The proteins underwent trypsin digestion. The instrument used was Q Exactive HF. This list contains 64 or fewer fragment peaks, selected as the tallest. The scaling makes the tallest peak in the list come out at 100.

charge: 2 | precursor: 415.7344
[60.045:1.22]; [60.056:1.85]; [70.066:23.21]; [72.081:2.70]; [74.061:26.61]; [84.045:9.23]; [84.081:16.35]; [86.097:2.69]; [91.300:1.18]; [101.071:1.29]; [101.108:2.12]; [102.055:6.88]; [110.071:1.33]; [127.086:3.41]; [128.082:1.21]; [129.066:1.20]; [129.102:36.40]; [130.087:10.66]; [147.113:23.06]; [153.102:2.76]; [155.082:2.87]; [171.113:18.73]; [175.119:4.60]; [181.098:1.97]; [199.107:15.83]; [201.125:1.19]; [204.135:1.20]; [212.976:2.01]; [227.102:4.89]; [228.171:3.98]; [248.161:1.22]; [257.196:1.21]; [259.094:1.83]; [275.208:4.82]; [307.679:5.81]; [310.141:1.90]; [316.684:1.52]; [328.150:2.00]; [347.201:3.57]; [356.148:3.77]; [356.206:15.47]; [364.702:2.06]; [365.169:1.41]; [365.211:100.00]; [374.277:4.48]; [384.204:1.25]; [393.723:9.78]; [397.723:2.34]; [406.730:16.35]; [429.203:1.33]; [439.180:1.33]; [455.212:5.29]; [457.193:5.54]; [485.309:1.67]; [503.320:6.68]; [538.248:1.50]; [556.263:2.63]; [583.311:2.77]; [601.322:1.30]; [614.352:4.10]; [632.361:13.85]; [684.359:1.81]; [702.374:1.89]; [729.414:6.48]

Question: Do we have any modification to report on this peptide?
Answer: No, none to report.

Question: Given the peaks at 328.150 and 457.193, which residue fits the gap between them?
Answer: The spacing of 129.043 matches glutamate (E), whose residue mass is 129.043.

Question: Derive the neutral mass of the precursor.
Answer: 829.454 Da, obtained as 2 × (m/z − 1.00728).

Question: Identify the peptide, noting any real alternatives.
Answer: TPEEVKK (confidence 99%)

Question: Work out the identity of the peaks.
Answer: 365.211 is y(6)++ | 129.102 is y(1)-H2O | 74.061 is a(1) | 70.066 is immonium P | 147.113 is y(1) | 171.113 is a(2) | 84.081 is immonium K-NH3 | 406.730 is parent-H2O++ | 199.107 is b(2) | 356.206 is y(6)-H2O++ | 632.361 is y(5) | 130.087 is y(1)-NH3 | 84.045 is immonium E-H2O | 102.055 is immonium E | 503.320 is y(4) | 729.414 is y(6) | 307.679 is y(5)-H2O++ | 457.193 is b(4) | 455.212 is internal-PEEV | 227.102 is internal-PE | 275.208 is y(2) | 374.277 is y(3) | 614.352 is y(5)-H2O | 228.171 is internal-VK | 356.148 is internal-PEE | 583.311 is internal-PEEVK | 72.081 is immonium V | 556.263 is b(5) | 101.108 is immonium K | 328.150 is b(3) | 181.098 is b(2)-H2O | 310.141 is b(3)-H2O | 259.094 is internal-EE | 684.359 is b(6) | 485.309 is y(4)-H2O | 316.684 is y(5)++ | 538.248 is b(5)-H2O | 439.180 is b(4)-H2O | 257.196 is y(2)-H2O